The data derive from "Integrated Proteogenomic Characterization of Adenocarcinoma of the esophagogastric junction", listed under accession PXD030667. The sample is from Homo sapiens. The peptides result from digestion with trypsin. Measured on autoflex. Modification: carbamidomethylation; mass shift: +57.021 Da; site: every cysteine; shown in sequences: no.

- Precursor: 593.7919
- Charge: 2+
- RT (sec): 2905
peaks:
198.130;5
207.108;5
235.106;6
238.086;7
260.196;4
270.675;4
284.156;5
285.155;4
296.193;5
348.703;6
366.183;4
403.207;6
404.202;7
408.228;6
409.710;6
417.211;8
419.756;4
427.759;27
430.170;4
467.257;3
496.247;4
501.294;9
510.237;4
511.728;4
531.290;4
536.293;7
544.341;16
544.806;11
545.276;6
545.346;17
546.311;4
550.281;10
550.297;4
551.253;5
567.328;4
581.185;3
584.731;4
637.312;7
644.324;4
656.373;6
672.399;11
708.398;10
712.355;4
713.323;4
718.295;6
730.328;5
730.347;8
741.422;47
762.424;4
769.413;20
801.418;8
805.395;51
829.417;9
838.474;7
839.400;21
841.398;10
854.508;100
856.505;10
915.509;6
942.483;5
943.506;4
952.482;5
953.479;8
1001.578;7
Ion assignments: {"y2": 260.196, "y5": 544.341, "y6": 672.399, "y7": 839.400, "y8": 952.482, "y9++": 550.281, "b2": 235.106, "y7-H3PO4": 741.422, "y8-H3PO4": 854.508, "y8-H3PO4++": 427.759, "y9-H3PO4": 1001.578, "y9-H3PO4++": 501.294, "b4-H3PO4": 417.211, "b5-H3PO4": 545.276, "b7-H3PO4": 730.347, "b8-H3PO4": 829.417, "p-H3PO4++": 544.806, "int(GQV)": 285.155}
Putative IDs:
  SFLS[Phospho]QGQVLK 99%
Elemental formula: C50H84N13O18P
Share of listed intensity explained: 49%
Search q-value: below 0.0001
From protein: ATP synthase peripheral stalk subunit OSCP, mitochondrial (ATP5PO, P48047)
Residues: 163-172
Order not shown by the fragments: G6-V8, L9-K10